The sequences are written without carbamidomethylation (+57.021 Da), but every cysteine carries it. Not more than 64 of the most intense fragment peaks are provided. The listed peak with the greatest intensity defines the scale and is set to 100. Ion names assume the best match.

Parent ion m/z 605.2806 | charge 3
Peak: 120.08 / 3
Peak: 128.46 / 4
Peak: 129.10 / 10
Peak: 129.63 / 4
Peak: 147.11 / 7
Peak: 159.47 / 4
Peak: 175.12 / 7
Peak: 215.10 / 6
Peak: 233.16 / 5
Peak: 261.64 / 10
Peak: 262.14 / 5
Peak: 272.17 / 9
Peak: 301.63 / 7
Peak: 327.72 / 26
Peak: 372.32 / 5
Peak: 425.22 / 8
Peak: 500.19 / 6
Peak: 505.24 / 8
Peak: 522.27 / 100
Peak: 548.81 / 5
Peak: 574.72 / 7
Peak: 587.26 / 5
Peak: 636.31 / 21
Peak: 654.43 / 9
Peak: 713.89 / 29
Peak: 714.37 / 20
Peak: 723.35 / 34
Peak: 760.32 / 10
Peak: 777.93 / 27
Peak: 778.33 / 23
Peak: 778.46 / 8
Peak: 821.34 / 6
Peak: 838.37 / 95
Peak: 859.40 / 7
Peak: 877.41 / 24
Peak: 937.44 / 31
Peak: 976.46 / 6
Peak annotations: y1 at 175.12 | int(DV) at 215.10 | y4++ at 261.64 | y3 at 425.22 | y4-NH3 at 505.24 | y4 at 522.27 | y5 at 636.31 | y6 at 723.35 | b7-H2O at 760.32 | b7 at 778.33 | y7-NH3 at 821.34 | y7 at 838.37 | b8-H2O at 859.40 | b8 at 877.41 | y8 at 937.44 | b9 at 976.46
Call: IDVM[+15.9949]SSEVVDSNPYSR
Estimated confidence: very strong
Elemental formula: C75H120N20O30S; Theoretical neutral mass: 1812.8200 Da; Precursor mass error: -0.0 ppm; Intensity explained: 66%; Backbone bonds with an ion: 8 of 15; Precursor neutral mass: 1812.820 Da

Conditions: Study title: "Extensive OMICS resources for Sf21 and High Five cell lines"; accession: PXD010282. The study's record names Spodoptera frugiperda and Trichoplusia ni. Experimental condition: strain: High Five; material: cells; extract: tryptic peptides, high pH reversed-phase prefractionated; method: MaxQuant Andromeda peak list, HCD FTMS. Proteins were cut into peptides with trypsin. Note that fragments of known charge are reported as if singly charged.